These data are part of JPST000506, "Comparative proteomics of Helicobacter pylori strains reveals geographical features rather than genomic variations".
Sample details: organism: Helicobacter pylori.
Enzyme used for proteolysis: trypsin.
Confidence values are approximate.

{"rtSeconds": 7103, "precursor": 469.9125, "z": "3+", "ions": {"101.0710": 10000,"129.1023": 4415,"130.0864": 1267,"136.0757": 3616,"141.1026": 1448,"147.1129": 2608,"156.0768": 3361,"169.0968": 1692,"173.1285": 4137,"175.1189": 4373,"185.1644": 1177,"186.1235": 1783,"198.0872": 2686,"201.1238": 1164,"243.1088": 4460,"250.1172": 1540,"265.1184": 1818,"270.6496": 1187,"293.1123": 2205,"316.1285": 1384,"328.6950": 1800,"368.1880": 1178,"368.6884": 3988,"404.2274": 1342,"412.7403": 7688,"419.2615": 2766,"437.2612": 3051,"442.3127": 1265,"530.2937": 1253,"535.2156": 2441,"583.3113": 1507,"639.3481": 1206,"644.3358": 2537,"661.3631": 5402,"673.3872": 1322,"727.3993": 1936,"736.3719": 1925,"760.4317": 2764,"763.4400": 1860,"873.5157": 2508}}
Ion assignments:
m/z 147.1129: y1 +K
m/z 419.2615: y4 +GSK
m/z 661.3631: y6 +NQ
m/z 760.4317: y7 +V
m/z 873.5157: y8 +L
m/z 437.2612: y8++
m/z 583.3113: y10++ +YE
m/z 243.1088: b2 +[Carbamidomethyl]-AN
m/z 535.2156: b4 +YE
m/z 129.1023: y1-H2O
m/z 130.0864: y1-NH3
m/z 530.2937: y5-NH3
m/z 644.3358: y6-NH3
m/z 101.0710: a1
m/z 265.1184: int. YE-CO
m/z 293.1123: int. YE
m/z 136.0757: imm(Y)
Top candidate: [Carbamidomethyl]-ANYELVNQGSKK 0.65; alternatively something unlisted 0.35
Observed mass: 1406.716 Da